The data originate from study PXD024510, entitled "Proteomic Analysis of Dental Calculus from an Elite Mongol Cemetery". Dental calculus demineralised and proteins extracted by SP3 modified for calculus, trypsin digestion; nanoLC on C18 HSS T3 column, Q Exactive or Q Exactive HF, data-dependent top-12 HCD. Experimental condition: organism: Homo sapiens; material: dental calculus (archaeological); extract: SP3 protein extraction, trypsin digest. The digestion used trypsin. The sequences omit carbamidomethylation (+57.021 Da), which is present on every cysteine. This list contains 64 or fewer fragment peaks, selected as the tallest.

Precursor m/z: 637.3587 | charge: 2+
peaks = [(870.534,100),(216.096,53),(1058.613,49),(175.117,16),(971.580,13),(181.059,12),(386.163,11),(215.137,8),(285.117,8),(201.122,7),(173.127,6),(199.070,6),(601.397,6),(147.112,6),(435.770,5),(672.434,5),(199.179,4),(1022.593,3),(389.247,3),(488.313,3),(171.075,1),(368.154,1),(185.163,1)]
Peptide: SQSTPTALVLTR - 99%
Modifications: none
Chemical formula: C54H96N16O19
Precursor error: -0.7 ppm
Share of listed intensity explained: 87%
Backbone bonds with an ion: 8 of 11
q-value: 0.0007
Neutral mass: 1272.703 Da
What each peak is: y1 at 175.117, b2-NH3 at 199.070, internal LT at 215.137, b2 at 216.096, b3-H2O at 285.117, b4-H2O at 386.163, y3 at 389.247, y8++ at 435.770, y4 at 488.313, y5 at 601.397, y6 at 672.434, y8 at 870.534, y9 at 971.580, y10 at 1058.613